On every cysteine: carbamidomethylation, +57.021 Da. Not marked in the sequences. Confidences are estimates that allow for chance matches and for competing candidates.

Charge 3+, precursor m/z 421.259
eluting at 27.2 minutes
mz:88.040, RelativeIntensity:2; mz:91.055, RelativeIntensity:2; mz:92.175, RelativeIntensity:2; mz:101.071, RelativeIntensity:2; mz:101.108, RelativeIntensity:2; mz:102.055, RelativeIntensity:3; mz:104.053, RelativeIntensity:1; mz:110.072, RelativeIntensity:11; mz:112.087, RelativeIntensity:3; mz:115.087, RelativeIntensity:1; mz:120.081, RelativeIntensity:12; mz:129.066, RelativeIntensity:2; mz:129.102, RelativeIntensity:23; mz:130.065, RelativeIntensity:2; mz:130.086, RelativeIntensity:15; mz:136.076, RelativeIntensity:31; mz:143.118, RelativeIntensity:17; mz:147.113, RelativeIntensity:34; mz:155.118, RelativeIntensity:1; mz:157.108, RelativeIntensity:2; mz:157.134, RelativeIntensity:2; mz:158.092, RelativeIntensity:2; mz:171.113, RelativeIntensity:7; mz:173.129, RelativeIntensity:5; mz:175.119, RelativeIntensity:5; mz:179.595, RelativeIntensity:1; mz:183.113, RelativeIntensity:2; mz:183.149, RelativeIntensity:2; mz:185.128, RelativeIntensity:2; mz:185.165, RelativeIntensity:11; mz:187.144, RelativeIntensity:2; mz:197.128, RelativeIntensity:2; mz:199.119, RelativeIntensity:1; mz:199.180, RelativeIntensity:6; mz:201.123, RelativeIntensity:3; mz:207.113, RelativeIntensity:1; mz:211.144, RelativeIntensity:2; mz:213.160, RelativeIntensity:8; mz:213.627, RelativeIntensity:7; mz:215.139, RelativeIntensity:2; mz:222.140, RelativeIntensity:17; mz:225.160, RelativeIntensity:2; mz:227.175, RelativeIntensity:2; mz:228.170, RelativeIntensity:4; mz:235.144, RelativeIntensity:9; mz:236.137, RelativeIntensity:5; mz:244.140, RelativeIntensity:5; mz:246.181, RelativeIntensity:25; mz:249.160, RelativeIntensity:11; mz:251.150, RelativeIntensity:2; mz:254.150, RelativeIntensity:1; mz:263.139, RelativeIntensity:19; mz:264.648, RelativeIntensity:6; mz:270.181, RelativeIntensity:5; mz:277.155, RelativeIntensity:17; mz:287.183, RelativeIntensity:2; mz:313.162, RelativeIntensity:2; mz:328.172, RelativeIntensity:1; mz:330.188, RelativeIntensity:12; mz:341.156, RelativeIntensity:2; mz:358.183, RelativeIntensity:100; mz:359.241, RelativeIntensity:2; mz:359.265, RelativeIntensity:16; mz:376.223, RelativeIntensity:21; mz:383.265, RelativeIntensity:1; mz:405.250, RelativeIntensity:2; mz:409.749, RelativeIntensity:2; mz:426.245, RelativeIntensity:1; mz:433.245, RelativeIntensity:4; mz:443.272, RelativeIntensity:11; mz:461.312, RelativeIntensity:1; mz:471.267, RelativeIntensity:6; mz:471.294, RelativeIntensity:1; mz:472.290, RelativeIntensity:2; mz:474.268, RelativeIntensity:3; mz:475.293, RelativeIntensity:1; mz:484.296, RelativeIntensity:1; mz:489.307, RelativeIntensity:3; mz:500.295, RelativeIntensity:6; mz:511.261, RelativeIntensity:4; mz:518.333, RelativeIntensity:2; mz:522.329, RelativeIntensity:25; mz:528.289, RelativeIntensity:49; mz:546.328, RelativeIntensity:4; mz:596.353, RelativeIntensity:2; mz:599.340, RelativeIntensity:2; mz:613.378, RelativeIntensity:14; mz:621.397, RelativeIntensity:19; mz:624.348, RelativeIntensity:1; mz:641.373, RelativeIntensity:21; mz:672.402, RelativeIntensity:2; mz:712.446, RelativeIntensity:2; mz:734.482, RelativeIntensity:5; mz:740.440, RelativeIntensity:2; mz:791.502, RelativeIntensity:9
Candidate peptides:
- RSNIGLVYLVK | 99%
Calculated monoisotopic mass: 1260.7554 Da
Intensity explained: 80%
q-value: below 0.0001
Protein's organism: Aliivibrio salmonicida
Peak annotations: 147.113 is y1; 246.181 is y2; 359.265 is y3; 522.329 is y4; 621.397 is y5; 734.482 is y6; 791.502 is y7; 244.140 is b2; 358.183 is b3; 179.595 is b3^2+; 471.267 is b4; 236.137 is b4^2+; 528.289 is b5; 264.648 is b5^2+; 641.373 is b6; 740.440 is b7; 129.102 is y1-H2O; 130.086 is y1-NH3; 228.170 is y2-H2O; 341.156 is b3-NH3; 511.261 is b5-NH3; 624.348 is b6-NH3; 330.188 is a3; 443.272 is a4; 500.295 is a5; 613.378 is a6; 712.446 is a7; 143.118 is internal IG-CO; 171.113 is internal IG; 185.165 is internal LV-CO; 213.160 is internal LV; 235.144 is internal VY-CO; 249.160 is internal YL-CO; 263.139 is internal VY; 270.181 is internal GLV; 277.155 is internal YL; 376.223 is internal LVY; 383.265 is internal IGLV; 433.245 is internal GLVY; 475.293 is internal VYLV; 489.307 is internal LVYL; 101.108 is immonium K; 112.087 is immonium R-NH3; 136.076 is immonium Y

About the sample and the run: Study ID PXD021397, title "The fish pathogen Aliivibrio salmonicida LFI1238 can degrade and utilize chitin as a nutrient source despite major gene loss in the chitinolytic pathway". The biological source of the sample is Aliivibrio salmonicida LFI1238. Conditions of this sample: strain: LFI1238; medium: minimal medium with 1% beta-chitin as sole carbon source; time: mid-exponential phase. The protein sample was treated with trypsin for digestion. Fragmentation was carried out by HCD, with Q Exactive as the instrument.